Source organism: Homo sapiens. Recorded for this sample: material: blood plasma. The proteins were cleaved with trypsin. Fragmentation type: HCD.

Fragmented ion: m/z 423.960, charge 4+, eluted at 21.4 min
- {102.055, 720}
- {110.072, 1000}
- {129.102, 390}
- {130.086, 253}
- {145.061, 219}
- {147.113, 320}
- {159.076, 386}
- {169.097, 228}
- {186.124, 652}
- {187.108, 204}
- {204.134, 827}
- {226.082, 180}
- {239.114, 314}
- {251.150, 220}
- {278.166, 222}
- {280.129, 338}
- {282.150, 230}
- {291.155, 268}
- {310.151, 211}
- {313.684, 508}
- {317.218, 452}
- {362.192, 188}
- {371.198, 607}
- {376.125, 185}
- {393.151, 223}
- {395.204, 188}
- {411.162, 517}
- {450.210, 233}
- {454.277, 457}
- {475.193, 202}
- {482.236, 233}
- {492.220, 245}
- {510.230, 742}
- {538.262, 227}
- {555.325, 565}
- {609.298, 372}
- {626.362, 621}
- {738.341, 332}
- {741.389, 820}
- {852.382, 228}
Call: DGTHVVEN(+0.98)VDATHIGK [good]
Formula: C71H113N21O27 | Backbone bonds with an ion: 11 of 15 | Residues the ladder does not order: D1-H4, N8-V9
Ions assigned:
y1 147.113
y2 204.134
y3 317.218
y4 454.277
y5 555.325
y5++ 278.166
y6 626.362
y6++ 313.684
y7 741.389
y7++ 371.198
y11+++ 395.204
b4 411.162
b5 510.230
b6 609.298
b7 738.341
y1-H2O 129.102
y1-NH3 130.086
y2-H2O 186.124
y2-NH3 187.108
y7-H2O++ 362.192
b4-H2O 393.151
b5-H2O 492.220
a2 145.061
a5 482.236
internal GT 159.076
internal TH 239.114
internal HI 251.150
internal ATH 310.151
E immonium 102.055
H immonium 110.072